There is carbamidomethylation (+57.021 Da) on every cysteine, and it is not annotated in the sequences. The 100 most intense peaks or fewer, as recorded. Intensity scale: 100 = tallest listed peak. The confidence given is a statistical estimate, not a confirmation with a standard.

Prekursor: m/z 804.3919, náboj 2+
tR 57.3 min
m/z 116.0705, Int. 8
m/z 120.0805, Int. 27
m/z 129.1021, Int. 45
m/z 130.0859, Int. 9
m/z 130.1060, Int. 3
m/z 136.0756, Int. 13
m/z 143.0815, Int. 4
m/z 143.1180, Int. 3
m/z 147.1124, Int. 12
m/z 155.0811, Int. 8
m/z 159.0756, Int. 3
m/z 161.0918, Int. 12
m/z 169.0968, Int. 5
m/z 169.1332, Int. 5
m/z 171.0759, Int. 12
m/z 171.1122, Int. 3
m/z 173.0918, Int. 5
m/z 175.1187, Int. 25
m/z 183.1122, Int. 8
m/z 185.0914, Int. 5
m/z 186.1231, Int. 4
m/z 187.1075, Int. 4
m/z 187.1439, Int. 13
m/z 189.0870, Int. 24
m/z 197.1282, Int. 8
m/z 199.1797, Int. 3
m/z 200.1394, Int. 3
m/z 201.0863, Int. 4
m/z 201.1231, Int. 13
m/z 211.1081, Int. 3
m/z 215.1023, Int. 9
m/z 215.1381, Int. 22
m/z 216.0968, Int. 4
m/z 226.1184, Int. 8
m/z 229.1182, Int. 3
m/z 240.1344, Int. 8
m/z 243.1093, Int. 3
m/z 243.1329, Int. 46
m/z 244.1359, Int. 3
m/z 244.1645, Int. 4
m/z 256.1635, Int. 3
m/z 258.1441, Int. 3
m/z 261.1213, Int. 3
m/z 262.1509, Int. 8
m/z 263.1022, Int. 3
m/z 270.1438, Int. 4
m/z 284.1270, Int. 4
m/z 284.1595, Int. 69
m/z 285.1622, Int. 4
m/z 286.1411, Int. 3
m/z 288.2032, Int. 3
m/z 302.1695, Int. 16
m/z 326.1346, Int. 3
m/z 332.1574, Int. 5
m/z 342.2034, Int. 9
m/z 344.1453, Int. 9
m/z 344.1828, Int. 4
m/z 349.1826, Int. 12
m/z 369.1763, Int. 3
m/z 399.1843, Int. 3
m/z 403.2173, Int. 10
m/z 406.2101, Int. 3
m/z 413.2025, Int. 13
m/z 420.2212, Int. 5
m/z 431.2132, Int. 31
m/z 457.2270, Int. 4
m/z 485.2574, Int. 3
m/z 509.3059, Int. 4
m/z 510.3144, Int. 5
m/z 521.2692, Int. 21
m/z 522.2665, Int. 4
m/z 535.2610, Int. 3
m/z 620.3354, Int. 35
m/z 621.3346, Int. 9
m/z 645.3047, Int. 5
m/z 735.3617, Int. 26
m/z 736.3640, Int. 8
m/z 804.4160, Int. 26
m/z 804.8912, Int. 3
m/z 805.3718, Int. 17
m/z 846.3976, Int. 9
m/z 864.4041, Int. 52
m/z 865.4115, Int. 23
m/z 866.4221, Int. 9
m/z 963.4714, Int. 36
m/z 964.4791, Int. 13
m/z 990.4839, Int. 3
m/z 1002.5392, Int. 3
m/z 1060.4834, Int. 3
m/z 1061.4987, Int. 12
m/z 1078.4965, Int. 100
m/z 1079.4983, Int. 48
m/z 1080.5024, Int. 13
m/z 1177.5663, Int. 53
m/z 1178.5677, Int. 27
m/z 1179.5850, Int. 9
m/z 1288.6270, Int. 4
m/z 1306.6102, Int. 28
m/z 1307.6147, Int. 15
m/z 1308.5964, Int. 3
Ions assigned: y1 +R = 175.1187, y2 +S = 262.1509, y3 +S = 349.1826, y4 +A = 420.2212, y5 +T = 521.2692, y6 +V = 620.3354, y7 +D = 735.3617, y8 +E = 864.4041, y9 +V = 963.4714, y10 +D = 1078.4965, y11 +V = 1177.5663, y12 +E = 1306.6102, b2 +ST = 189.0870, b3 +L = 302.1695, b4 +E = 431.2132, b6 +VD = 645.3047, y3-NH3 = 332.1574, y8-H2O = 846.3976, y10-H2O = 1060.4834, b2-H2O = 171.0759, b3-H2O = 284.1595, b4-H2O = 413.2025, a2 = 161.0918, a4 = 403.2173, internal TA-H2O = 155.0811, internal AS = 159.0756, internal TA = 173.0918, internal VT-H2O = 183.1122, internal VD-CO = 187.1075, internal TL-CO = 187.1439, internal TL-H2O = 197.1282, internal VT = 201.1231, internal EV-H2O = 211.1081, internal VD = 215.1023, internal TL = 215.1381, internal EV = 229.1182, internal LE = 243.1329, internal EVD-H2O = 326.1346, internal LEV = 342.2034, internal EVD = 344.1453, internal TLE = 344.1828, internal LEVD = 457.2270, internal LE M+1 = 244.1359, b3-H2O M+1 = 285.1622, y6 M+1 = 621.3346, y7 M+1 = 736.3640, y8 M+1 = 865.4115, y8 M+2 = 866.4221, y9 M+1 = 964.4791, y10 M+1 = 1079.4983, y10 M+2 = 1080.5024, y11 M+1 = 1178.5677, y12 M+1 = 1307.6147
Sequence: STLEVDVEDVTASSR (confident, 99%)
Mods: none | Molecular formula: C65H110N18O29 | Matched intensity: 75% | Cleavages seen: 13 of 14 | Source protein: Protein THEMIS2 (THEMIS2, Q5TEJ8) | Species: Homo sapiens | Measured neutral mass: 1606.769 Da | Residues the ladder does not order: S1-T2

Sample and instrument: Origin (species): Homo sapiens. Fragmentation mode: HCD.